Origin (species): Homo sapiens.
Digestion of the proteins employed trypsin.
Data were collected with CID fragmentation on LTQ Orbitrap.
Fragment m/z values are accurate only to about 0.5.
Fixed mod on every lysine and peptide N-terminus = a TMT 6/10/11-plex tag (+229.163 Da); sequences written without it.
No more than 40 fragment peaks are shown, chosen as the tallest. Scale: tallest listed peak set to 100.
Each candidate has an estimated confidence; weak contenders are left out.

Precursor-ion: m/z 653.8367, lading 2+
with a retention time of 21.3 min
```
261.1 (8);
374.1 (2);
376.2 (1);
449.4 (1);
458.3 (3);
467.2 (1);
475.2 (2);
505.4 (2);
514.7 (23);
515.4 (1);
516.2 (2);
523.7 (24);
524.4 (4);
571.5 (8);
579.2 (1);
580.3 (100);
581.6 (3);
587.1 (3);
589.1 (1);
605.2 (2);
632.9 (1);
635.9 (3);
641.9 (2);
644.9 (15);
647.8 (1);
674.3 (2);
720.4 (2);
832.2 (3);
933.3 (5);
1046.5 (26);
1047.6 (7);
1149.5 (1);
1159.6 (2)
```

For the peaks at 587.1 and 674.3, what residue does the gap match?
The gap equals 87.2 and corresponds to serine (S), which has a residue mass of 87.0.

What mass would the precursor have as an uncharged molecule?
The calculation (m/z − 1.00728) × 2 returns 1305.659 Da.

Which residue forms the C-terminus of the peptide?
The residue is glutamate (E).

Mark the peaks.
y2 = 261.1; y4 = 475.2; y7 = 720.4; b4 = 587.1; b5 = 674.3; b7 = 832.2; b8 = 933.3; b9 = 1046.5; b10 = 1159.6; precursor-H2O^2+ = 644.9; b9 M+1 = 1047.6

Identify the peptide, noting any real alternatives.
DGNASGTTLLE (prob. 99%)

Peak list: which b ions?
b4, b5, b7, b8, b9 and b10.

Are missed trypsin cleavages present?
No missed cleavages.